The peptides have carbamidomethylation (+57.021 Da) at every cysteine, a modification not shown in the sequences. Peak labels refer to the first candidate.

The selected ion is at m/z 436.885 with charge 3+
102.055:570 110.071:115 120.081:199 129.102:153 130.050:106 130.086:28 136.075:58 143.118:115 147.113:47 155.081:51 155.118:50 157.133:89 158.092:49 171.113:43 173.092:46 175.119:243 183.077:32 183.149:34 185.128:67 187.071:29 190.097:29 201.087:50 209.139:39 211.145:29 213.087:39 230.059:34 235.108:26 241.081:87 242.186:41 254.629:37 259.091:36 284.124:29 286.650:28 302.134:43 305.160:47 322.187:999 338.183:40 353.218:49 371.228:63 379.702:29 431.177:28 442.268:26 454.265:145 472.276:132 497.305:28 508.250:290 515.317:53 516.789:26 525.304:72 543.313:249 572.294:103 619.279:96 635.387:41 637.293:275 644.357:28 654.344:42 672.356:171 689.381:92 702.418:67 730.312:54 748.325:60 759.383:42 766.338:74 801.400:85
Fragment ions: {"322.19": "y2+", "102.06": "immonium E", "508.25": "y4+", "637.29": "y5+", "543.31": "b5+", "175.12": "y1+", "120.08": "immonium F", "672.36": "b6+", "454.27": "b4-H2O+", "472.28": "b4+", "619.28": "y5-H2O+", "241.08": "int EE-H2O", "801.40": "b7+", "766.34": "y6+", "525.30": "b5-H2O+", "371.23": "b3+", "748.33": "y6-H2O+", "515.32": "a5+", "155.08": "int TA-H2O", "201.09": "int AE", "353.22": "b3-H2O+", "158.09": "y1-NH3+", "305.16": "y2-NH3+", "173.09": "int TA", "302.13": "int ETA", "654.34": "b6-H2O+", "242.19": "b2+", "254.63": "y4++", "259.09": "int EE", "183.08": "int AE-H2O", "284.12": "int ETA-H2O", "187.07": "int AD", "644.36": "a6+", "431.18": "int ETAE"}
Best match: KLETAEEADFR
Est. probability: 99%
Chemical formula: C56H89N15O21
Calculated mass: 1307.6357 Da
Share of listed intensity explained: 73%
Cleavages seen: 8 of 10
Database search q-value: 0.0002
Stretches of unproven order: K1-L2, A8-D9

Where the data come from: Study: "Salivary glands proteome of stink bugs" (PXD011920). Experimental condition: material: salivary glands (mature females); extract: soluble protein, trypsin digest. Digestion protease: trypsin. Instrument: Q Exactive Plus.